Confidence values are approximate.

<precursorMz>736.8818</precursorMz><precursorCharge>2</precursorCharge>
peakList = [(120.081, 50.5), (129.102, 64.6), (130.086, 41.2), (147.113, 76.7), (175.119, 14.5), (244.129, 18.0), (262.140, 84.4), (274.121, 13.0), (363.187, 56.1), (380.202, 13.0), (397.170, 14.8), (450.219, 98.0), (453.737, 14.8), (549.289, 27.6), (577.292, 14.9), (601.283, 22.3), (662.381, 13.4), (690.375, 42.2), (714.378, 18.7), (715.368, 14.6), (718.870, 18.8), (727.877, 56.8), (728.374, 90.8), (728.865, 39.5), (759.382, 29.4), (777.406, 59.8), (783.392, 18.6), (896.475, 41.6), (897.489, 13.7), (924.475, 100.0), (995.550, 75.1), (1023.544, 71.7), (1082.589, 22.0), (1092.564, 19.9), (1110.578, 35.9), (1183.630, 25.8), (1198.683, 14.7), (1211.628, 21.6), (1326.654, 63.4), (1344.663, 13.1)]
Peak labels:
* 120.081 = immonium F
* 129.102 = y1-H2O+
* 130.086 = y1-NH3+
* 147.113 = y1+
* 244.129 = y2-H2O+
* 262.140 = y2+
* 274.121 = internal C[Carbamidomethyl]L
* 363.187 = y3+
* 380.202 = b6-H2O++
* 450.219 = y4+
* 453.737 = b7-H2O++
* 549.289 = y5+
* 577.292 = b4+
* 662.381 = a5+
* 690.375 = b5+
* 727.877 = precursor-H2O++
* 728.374 = precursor-NH3++
* 777.406 = b6+
* 783.392 = y7+
* 896.475 = y8+
* 924.475 = b7+
* 995.550 = a8+
* 1023.544 = b8+
* 1082.589 = a9+
* 1092.564 = b9-H2O+
* 1110.578 = b9+
* 1183.630 = a10+
* 1211.628 = b10+
* 1326.654 = b11+
Top candidate: RC[Carbamidomethyl]LFLSFVSTDK
Posterior probability: 0.99
Lower-ranked matches: none in contention
PTMs: carbamidomethylation on C2; Molecular formula: C66H105N17O19S; Monoisotopic mass: 1471.7493 Da; Bonds covered: 8 of 11; Observed mass: 1471.749 Da

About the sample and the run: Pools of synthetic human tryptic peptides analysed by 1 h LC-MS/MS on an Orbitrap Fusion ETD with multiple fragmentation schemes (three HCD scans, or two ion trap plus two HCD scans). Sample details: run type: standard. Fragmented using HCD. Sample: chemically synthesised peptides.